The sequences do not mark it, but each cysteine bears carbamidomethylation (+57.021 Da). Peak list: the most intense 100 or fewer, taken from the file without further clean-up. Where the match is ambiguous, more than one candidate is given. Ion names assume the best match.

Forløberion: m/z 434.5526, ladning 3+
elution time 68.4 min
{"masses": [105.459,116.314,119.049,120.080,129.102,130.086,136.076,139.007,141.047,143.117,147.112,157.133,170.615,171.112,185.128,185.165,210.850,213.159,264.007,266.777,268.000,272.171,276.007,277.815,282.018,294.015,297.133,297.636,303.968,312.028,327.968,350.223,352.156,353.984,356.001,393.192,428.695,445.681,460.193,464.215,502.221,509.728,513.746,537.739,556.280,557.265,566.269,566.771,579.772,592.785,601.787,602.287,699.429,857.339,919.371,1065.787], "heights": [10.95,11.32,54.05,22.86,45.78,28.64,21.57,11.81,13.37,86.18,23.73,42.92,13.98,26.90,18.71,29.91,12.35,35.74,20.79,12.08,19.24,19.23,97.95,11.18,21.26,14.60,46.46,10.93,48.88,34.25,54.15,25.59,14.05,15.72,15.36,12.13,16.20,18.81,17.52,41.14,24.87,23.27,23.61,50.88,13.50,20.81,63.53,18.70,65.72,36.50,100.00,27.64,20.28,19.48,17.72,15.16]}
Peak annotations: {"601.787": "y_12++", "143.117": "a_2", "566.269": "y_11++", "129.102": "y_1-H2O", "592.785": "y_12-H2O++", "130.086": "y_1-NH3", "602.287": "y_12++ isotope", "171.112": "b_2", "147.112": "y_1", "509.728": "y_10++", "136.076": "Y immonium", "557.265": "y_11-H2O++", "566.771": "y_11++ isotope", "919.371": "y_9", "460.193": "y_9++"}
ID: VALVGDAAGYVTK and a calcium ion in place of two protons (+37.947 Da), position not fixed by the fragments (40%); something else (60%)
Measured neutral mass: 1300.636 Da

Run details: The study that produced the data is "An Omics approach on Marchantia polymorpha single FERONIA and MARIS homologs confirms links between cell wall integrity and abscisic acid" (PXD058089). Taxon: Marchantia polymorpha. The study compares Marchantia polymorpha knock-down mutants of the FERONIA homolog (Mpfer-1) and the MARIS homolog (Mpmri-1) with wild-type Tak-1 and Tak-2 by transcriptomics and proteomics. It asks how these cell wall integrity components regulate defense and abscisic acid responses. The sample: run type: fraction series; material: thallus with rhizoids; pooled conditions: Tak-1, Tak-2, Mpfer-1, Mpmri-1; extract: strong cation exchange fractionation; fraction: SCX fraction 5. Digestion: trypsin. The instrument was Q Exactive Plus, and the fragmentation method was HCD.